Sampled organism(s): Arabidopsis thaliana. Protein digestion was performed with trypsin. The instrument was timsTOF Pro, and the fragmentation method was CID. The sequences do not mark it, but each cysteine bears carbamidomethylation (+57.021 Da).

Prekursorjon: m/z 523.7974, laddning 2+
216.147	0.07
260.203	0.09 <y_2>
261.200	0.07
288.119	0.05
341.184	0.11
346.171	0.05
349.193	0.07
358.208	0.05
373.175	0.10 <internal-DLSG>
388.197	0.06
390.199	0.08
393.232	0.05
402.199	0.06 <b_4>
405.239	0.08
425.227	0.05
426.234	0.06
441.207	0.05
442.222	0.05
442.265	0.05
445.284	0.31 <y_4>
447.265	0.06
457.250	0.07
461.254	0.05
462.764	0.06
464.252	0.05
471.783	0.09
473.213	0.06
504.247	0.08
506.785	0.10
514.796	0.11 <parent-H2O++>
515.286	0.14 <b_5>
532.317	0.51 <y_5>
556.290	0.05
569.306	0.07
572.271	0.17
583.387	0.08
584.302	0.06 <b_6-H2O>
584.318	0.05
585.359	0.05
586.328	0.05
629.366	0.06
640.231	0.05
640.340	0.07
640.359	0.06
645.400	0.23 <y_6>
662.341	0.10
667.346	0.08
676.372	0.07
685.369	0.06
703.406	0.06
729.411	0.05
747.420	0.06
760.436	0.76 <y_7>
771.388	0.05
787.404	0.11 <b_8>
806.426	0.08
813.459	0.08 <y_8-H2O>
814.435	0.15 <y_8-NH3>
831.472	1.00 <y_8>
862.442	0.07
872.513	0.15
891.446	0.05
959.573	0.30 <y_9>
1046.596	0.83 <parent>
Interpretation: SKADLSGQLK
Match confidence: secure
Formula: C44H79N13O16
Calculated monoisotopic mass: 1045.5768 Da
Explained intensity: 59%
Protein's organism: Arabidopsis thaliana
Measured neutral mass: 1045.580 Da
Residues the ladder does not order: G7-Q8, L9-K10